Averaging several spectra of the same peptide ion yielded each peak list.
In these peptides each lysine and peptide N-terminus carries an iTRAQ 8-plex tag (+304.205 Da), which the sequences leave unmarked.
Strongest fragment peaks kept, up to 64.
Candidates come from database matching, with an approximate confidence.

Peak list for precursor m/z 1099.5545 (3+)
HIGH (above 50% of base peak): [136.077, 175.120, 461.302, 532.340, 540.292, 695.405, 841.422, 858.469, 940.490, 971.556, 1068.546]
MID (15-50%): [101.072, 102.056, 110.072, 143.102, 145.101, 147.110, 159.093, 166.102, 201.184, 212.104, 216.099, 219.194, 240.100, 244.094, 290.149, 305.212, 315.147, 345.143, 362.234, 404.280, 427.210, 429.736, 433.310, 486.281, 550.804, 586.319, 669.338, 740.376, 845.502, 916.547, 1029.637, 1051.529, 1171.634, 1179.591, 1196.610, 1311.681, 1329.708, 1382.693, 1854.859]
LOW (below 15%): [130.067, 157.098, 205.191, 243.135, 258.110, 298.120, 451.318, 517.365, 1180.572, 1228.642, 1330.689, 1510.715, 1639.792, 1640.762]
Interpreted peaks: y1 175.120 | y2 290.149 | y3 427.210 | y4 540.292 | y5 669.338 | y6 740.376 | y7 841.422 | y8 940.490 | y9 1068.546 | y10 1196.610 | y11 1382.693 | y13 1639.792 | y15 1854.859 | b1 362.234 | b2 461.302 | b3 532.340 | b4 695.405 | b5 858.469 | b6 971.556 | b8 1171.634 | b9 1228.642 | b10 1329.708 | y9-NH3 1051.529 | y10-NH3 1179.591 | b10-H2O 1311.681 | a2 433.310 | int. TN 216.099 | int. EQ-H2O 240.100 | int. IE 243.135 | int. NE 244.094 | int. EQ 258.110 | int. QW 315.147 | int. TNE 345.143 | imm(Q) 101.072 | imm(E) 102.056 | imm(H) 110.072 | imm(Y) 136.077 | imm(W) 159.093 | whole tag 305.212 | b10 isotope 1330.689
Likeliest peptide: GVAYYIEAGTLTNEQWQQVTAELHDR
Confidence: very strong, 99%
Modifications: only the fixed ones | Chemical formula: C139[13C]7H222N39[15N]O47 | Calculated monoisotopic mass: 3295.6416 Da | Bonds covered: 22 of 25 | From protein: Phosphoribosylformylglycinamidine synthase (purL, P15254) | Residues: 109-134

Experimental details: The sample was obtained from Escherichia coli. Method used for fragmentation: HCD.